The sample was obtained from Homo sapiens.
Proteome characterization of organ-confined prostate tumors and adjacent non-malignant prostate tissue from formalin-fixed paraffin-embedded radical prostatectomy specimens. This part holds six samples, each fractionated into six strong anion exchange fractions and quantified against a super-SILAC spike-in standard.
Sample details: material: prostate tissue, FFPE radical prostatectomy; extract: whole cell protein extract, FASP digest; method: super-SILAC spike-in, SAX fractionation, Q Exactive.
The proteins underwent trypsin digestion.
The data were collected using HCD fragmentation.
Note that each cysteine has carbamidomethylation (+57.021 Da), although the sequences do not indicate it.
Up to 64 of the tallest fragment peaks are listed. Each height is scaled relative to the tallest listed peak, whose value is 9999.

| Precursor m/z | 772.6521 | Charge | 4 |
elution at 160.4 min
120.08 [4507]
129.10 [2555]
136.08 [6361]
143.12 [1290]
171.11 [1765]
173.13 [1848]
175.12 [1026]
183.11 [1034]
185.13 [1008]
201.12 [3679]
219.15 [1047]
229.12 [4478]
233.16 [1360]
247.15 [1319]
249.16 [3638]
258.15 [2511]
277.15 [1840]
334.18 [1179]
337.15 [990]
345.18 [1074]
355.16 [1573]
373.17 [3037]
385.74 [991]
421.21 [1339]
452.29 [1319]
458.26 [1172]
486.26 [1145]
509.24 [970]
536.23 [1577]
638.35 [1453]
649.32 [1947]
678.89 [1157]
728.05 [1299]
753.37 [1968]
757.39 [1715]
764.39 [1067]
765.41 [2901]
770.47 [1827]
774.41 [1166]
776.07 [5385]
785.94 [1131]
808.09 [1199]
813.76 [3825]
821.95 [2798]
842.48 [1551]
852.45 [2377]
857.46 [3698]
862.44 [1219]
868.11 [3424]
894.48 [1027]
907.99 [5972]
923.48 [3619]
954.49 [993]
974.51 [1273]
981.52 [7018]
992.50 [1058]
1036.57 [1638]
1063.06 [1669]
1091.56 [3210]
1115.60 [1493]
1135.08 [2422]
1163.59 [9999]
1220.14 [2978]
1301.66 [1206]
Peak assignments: 175.12 y1+, 765.41 y13++, 821.95 y14++, 857.46 y15++, 907.99 y16++, 981.52 y17++, 1063.06 y18++, 1091.56 y19++, 728.05 y19+++, 1135.08 y20++, 1163.59 y21++, 776.07 y21+++, 1220.14 y22++, 813.76 y22+++, 1301.66 y23++, 868.11 y23+++, 229.12 b2+, 373.17 b4+, 486.26 b5+, 649.32 b6+, 355.16 b4-H2O+, 201.12 a2+, 345.18 a4+, 458.26 a5+, 143.12 internal GL-CO, 171.11 internal GL, 185.13 internal AI, 249.16 internal LY-CO, 258.15 internal SGL, 277.15 internal LY, 334.18 internal GLY, 421.21 internal SGLY, 120.08 F immonium, 136.08 Y immonium
Sequence: IDSGLYLGSGYFTAIQNLRKSEEEVAAR (prob. 99%)
Chemical formula: C136H215N37O45
Theoretical neutral mass: 3086.5673 Da
Error: +3.9 ppm
Intensity explained: 70%
Cleavages seen: 14 of 27
Source protein: Lactotransferrin (LTF, P02788)
Species: Homo sapiens
Observed mass: 3086.579 Da
Order not fixed by the main ion series: I1-D2, S3-G4, Q16-A27